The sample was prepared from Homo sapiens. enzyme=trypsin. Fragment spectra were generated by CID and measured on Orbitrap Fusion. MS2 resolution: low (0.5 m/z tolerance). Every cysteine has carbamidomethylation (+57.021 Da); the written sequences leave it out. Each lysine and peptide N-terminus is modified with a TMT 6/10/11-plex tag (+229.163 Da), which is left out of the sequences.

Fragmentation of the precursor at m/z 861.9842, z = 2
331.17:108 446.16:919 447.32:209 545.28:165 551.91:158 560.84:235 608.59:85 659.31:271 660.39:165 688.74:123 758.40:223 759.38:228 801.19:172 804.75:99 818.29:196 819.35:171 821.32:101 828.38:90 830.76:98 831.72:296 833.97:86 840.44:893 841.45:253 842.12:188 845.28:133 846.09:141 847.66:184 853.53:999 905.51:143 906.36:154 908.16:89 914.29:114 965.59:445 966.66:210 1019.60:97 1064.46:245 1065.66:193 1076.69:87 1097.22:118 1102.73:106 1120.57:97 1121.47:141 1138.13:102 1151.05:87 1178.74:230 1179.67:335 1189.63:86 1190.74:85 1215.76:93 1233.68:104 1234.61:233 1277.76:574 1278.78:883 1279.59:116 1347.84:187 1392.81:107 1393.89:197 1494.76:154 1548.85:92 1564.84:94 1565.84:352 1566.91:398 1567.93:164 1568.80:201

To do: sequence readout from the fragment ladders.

The precursor at m/z 861.9842 with charge 2+ has a neutral mass of 1721.954 Da.

From the C-terminus, the y series, with water plus one proton (19.018) as its origin:
y ion 818.29: +799.27 = a gap, not read here
y ion 965.59: +147.30 = F
y ion 1064.46: +98.87 = V
y ion 1178.74: +114.28 = N
y ion 1277.76: +99.02 = V
y ion 1392.81: +115.05 = D
Last y -> MH+ (whole peptide): 330.15 = T with the terminal +229.16

b series read N-terminus first; origin at a proton (1.007):
b1 331.17: +330.16 = T with the terminal +229.16
b2 446.16: +114.99 = D
b3 545.28: +99.12 = V
b4 659.31: +114.03 = N
b5 758.40: +99.09 = V
b6 905.51: +147.11 = F
b7 1019.60: +114.09 = N
b8 1120.57: +100.97 = T
b9 1233.68: +113.11 = L/I
b ion 1548.85: +315.17 = a gap that may be E + W (this step gives no order)
Beyond the last b ion, up to the whole peptide (MH+, less water): 156.10 = R

Putting the steps together: TDVNVFNTL[315.17]R. This is not a full sequence. Each L may be isoleucine.

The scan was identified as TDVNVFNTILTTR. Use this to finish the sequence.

315.17: LTT, 315.179 by calculation
Calculated mass 1721.951 Da; observed 1721.954 Da.

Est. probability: 0.99
Fragment assignments: 446.16 [b2], 1277.76 [y11], 965.59 [y8], 659.31 [b4], 1064.46 [y9], 1178.74 [y10], 758.40 [b5], 966.66 [y8 M+1], 447.32 [b2 M+1], 818.29 [y7], 1065.66 [y9 M+1], 545.28 [b3], 905.51 [b6], 331.17 [b1], 1392.81 [y12], 1233.68 [b9], 1019.60 [b7], 1120.57 [b8], 1215.76 [b9-H2O], 1548.85 [b12]